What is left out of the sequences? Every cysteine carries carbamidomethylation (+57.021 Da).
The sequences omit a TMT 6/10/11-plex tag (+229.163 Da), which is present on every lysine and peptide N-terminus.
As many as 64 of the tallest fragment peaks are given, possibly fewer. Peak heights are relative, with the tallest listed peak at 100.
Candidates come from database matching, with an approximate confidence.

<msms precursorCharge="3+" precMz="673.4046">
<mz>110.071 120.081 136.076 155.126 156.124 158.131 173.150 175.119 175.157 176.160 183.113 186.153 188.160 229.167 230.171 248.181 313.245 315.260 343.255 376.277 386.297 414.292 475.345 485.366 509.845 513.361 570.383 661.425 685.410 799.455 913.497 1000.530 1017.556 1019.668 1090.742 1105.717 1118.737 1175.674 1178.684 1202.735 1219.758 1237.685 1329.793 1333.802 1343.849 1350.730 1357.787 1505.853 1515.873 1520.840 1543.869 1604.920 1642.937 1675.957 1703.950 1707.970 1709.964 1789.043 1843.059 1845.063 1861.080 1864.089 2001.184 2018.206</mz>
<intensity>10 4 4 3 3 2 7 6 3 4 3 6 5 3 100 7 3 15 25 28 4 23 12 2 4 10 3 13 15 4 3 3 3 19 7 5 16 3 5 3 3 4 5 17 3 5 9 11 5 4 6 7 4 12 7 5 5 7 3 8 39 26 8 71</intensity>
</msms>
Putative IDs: {"LAVGDNNSKWVK": "secure"}
Error: -0.5 ppm | Explained intensity: 63% | Bond coverage: 11 of 11 | From protein: Ras GTPase-activating-like protein IQGAP1 (IQGAP1, P46940) | Location: 676-687 | Protein's organism: Homo sapiens | Precursor neutral mass: 2017.192 Da
Annotation: 230.171 intact tag | 2018.206 parent | 376.277 y1 | 343.255 b1 | 414.292 b2 | 1333.802 y7 | 315.260 a1 | 685.410 b5 | 661.425 y3 | 475.345 y2 | 1675.957 y11 | 1505.853 y9 | 513.361 b3 | 1357.787 b9 | 1604.920 y10 | 1543.869 b10 | 1105.717 y5 | 1329.793 a9 | 1515.873 a10 | 1642.937 b11 | 799.455 b6 | 509.845 y4^2+ | 386.297 a2 | 913.497 b7 | 1202.735 y6-NH3 | 1219.758 y6 | 570.383 b4 | 1000.530 b8 | 485.366 a3

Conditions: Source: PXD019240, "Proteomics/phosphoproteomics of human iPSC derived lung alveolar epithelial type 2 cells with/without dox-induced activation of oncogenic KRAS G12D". Sample: Homo sapiens. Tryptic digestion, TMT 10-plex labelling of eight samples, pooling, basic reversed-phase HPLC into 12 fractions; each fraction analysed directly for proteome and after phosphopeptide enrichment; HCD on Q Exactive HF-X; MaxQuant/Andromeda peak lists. Conditions of this sample: strain: iPSC line with NKX2-1 GFP and SFTPC tdTomato reporters; material: iPSC-derived alveolar epithelial type 2 cells; genotype: doxycycline-inducible KRAS G12D in AAVS1; extract: whole proteome; tmt mix: doxycycline vs vehicle. Digest: trypsin. Spectra from Q Exactive HF-X. The software merged each recognised isotope cluster into one peak at charge 1.